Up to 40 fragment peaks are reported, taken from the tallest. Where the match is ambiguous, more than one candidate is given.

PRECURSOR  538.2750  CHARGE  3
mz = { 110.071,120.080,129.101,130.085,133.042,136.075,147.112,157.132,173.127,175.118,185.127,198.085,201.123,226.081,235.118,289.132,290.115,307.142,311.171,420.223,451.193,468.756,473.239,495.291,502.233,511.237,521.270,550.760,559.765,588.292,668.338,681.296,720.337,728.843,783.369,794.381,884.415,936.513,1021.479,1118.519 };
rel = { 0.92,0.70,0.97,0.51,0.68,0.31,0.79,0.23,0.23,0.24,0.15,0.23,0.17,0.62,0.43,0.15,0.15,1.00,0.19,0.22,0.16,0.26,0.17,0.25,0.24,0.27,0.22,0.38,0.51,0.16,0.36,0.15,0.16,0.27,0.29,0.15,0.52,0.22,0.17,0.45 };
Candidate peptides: {"ALT[Dehydrated]NLPHTDFTLC[Carbamidomethyl]K": "probable, 85%"}
Modified residues: dehydration on T3 and carbamidomethylation on C13
Elemental formula: C72H113N19O21S
Calculated mass: 1611.8079 Da
Cleavages seen: 10 of 13
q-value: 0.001
From protein: Eukaryotic translation initiation factor 3 subunit K (EIF3K, Q9UBQ5)
Position in protein: 73-86
Taxon: Homo sapiens
Measured neutral mass: 1611.803 Da
Stretches of unproven order: A1-L2, T3-L5
Peak annotations: {"y1": 147.112, "y2": 307.142, "y3": 420.223, "y4": 521.270, "y5": 668.338, "y6": 783.369, "y7": 884.415, "y8": 1021.479, "y8++": 511.237, "y9": 1118.519, "y9++": 559.765, "b2": 185.127, "b5": 495.291, "b9++": 473.239, "y1-H2O": 129.101, "y1-NH3": 130.085, "y2-H2O": 289.132, "y2-NH3": 290.115, "y8-H2O++": 502.233, "y9-H2O++": 550.760, "b11-H2O++": 588.292, "a2": 157.132, "internal T[Dehydrated]N": 198.085, "internal PH": 235.118, "internal LT[Dehydrated]N": 311.171, "internal PHTD": 451.193, "immonium H": 110.071, "immonium F": 120.080, "immonium C(cam)": 133.042}

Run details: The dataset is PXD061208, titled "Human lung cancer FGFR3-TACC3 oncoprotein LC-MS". The sample comes from Homo sapiens. Conditions of this sample: strain: A549; material: cell lysate immunoprecipitate; extract: anti-FLAG immunoprecipitation. Proteins were digested with trypsin. Run on Orbitrap Exploris 480, fragmented with HCD.